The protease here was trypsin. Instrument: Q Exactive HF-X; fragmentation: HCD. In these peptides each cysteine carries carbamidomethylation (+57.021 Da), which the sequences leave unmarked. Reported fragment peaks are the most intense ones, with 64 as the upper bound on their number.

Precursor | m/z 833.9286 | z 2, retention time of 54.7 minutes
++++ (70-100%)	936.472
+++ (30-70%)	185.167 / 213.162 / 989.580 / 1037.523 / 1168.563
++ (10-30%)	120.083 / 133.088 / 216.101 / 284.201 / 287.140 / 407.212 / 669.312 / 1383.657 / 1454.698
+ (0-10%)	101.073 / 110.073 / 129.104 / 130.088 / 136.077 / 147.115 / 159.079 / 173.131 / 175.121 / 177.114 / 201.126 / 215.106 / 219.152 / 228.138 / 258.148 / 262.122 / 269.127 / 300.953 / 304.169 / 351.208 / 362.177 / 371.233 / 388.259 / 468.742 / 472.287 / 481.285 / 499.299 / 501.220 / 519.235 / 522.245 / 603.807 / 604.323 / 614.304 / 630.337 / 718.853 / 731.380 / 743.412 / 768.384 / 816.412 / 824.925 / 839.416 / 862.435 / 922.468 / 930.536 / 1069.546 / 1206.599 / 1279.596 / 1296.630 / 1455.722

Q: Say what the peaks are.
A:
175.121	y1
407.212	y3
522.245	y4
669.312	y5
768.384	y6
839.416	y7
936.472	y8
468.742	y8^2+
1037.523	y9
1168.563	y10
1296.630	y11
1383.657	y12
1454.698	y13
213.162	b2
284.201	b3
371.233	b4
630.337	b6
731.380	b7
1279.596	y11-17
481.285	b5-18
185.167	a2
824.925	prec-18^2+
159.079	int. AS
216.101	int. SQ
258.148	int. VAS
269.127	int. ASQ-18
287.140	int. ASQ
362.177	int. VFD
101.073	imm(Q)
120.083	imm(F)

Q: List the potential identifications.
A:
1. LVASQMTPAVFDTMR, 0.99

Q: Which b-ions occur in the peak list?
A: b2, b3, b4, b6 and b7.

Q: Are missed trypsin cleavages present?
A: No site was missed.

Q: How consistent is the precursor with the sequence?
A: The expected m/z is 833.9182, making the error +12.5 ppm.

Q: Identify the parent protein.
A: DNA topoisomerase 1 (topA, A0AAW9K402, Carnobacterium maltaromaticum), residues 379 to 393.